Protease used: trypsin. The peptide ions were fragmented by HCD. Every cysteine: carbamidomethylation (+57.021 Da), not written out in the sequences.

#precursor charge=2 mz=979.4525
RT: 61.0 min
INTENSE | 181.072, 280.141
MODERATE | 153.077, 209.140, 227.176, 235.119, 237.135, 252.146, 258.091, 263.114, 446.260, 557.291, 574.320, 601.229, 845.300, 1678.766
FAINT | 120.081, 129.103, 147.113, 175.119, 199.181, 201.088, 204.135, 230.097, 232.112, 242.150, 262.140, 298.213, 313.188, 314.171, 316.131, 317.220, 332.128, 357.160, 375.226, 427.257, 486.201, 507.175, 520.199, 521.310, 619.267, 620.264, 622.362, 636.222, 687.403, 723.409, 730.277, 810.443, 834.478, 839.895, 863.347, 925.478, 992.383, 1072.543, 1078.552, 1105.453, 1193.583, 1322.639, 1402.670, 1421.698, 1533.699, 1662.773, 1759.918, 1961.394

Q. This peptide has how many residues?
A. Length: 16 residues.

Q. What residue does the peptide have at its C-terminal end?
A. K, lysine.

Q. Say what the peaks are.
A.
mz,ion
120.08,immonium F
129.10,y1-18
147.11,y1
153.08,a1
181.07,b1
230.10,int. PC-28
242.15,int. IQ
252.15,a2
258.09,int. PC
262.14,y2
280.14,b2
313.19,int. IQA
357.16,int. VPC
375.23,y3
446.26,y4
486.20,int. PCVE
507.18,int. DEDF
557.29,y5-17
574.32,y5
601.23,int. PCVED
687.40,y6
730.28,int. PCVEDE
834.48,y7
839.90,y14^2
1078.55,y9
1193.58,y10
1421.70,y12
1678.77,y14

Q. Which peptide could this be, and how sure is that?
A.
1. (+43.01)-HVPCVEDEDFIQALDK: near certain

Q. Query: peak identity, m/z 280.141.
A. The signal at m/z 280.141 corresponds to b2, namely the first 2 residues (HV), charge 1+.